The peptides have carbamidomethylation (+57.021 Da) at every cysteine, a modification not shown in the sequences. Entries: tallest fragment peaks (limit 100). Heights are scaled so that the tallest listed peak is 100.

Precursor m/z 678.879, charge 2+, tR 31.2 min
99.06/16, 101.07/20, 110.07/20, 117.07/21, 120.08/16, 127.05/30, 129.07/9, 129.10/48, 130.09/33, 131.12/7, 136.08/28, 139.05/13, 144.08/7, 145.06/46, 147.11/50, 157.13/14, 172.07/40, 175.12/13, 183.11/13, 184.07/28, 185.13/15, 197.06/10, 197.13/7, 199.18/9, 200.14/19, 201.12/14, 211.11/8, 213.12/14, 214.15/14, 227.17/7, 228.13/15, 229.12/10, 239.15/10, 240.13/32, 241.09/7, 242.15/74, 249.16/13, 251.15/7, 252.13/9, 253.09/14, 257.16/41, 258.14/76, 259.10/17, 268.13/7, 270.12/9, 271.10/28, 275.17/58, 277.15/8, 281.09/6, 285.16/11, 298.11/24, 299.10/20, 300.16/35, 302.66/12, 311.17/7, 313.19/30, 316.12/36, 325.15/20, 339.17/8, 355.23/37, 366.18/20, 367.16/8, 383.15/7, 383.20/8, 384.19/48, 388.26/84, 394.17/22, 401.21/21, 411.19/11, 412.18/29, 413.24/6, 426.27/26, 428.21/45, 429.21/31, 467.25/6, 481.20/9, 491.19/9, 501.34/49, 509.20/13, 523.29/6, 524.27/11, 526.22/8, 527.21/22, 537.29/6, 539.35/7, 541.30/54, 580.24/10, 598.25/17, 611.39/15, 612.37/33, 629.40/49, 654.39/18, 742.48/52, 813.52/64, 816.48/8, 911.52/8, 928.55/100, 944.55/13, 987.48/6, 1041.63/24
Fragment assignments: 147.11 -> y1 +K | 275.17 -> y2 +Q | 388.26 -> y3 +I | 501.34 -> y4 +I | 629.40 -> y5 +Q | 742.48 -> y6 +I | 813.52 -> y7 +A | 928.55 -> y8 +D | 1041.63 -> y9 +L | 145.06 -> b2 +GS | 316.12 -> b4 +GN | 429.21 -> b5 +L | 129.10 -> y1-H2O | 130.09 -> y1-NH3 | 257.16 -> y2-H2O | 258.14 -> y2-NH3 | 612.37 -> y5-NH3 | 911.52 -> y8-NH3 | 127.05 -> b2-H2O | 184.07 -> b3-H2O | 298.11 -> b4-H2O | 299.10 -> b4-NH3 | 412.18 -> b5-NH3 | 526.22 -> b6-H2O | 527.21 -> b6-NH3 | 598.25 -> b7-NH3 | 117.07 -> a2 | 401.21 -> a5 | 144.08 -> internal GN-CO | 157.13 -> internal AI-CO | 172.07 -> internal GN | 185.13 -> internal AI | 199.18 -> internal II-CO | 200.14 -> internal NL-CO | 201.12 -> internal LD-CO | 214.15 -> internal IQ-CO | 227.17 -> internal II | 228.13 -> internal NL | 229.12 -> internal LD | 241.09 -> internal SGN-H2O | 242.15 -> internal IQ | 259.10 -> internal SGN | 300.16 -> internal LDA | 313.19 -> internal AIQ | 355.23 -> internal IQI | 413.24 -> internal LDAI | 426.27 -> internal AIQI | 428.21 -> internal DAIQ | 101.07 -> immonium Q
Putative peptide: GSGNLDAIQIIQK - 99%
Mods: none
Elemental formula: C58H101N17O20
Monoisotopic mass: 1355.7409 Da
Bond coverage: 10 of 12
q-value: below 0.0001
Neutral mass: 1355.743 Da
Order not fixed by the main ion series: G1-S2, G3-N4

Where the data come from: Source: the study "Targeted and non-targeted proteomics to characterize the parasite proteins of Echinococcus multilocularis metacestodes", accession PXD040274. Sampled organism(s): Echinococcus multilocularis. Experimental condition: material: metacestode vesicle tissue; method: nanoLC C18, Q Exactive, data-dependent label-free. The proteins underwent trypsin digestion. Fragmentation used: HCD.